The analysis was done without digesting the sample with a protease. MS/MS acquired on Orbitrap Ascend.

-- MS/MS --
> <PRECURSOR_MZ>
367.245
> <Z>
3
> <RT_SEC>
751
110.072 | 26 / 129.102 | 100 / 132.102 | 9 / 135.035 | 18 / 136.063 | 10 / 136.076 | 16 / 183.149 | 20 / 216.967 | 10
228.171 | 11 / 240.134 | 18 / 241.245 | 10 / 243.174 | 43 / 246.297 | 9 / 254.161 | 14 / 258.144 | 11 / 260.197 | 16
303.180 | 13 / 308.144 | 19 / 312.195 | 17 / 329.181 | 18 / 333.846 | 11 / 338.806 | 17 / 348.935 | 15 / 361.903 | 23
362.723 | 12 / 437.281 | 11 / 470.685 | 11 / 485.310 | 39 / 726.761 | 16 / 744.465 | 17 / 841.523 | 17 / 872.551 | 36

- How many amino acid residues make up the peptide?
  9 residues.

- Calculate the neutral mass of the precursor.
  In daltons, 1098.713, from (m/z − 1.00728) × 3.

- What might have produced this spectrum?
  KVKEKVQKL
Conf.: 0.98
Not ruled out: none

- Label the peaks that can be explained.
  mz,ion
132.102,y1
260.197,y2
744.465,y6
872.551,y7
228.171,b2
485.310,b4
243.174,y2-NH3

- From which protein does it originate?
  Septin-7 (SEPTIN7, Q16181), residues 364 to 372.

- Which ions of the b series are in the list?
  b2 and b4.

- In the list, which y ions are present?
  y1, y2, y6 and y7.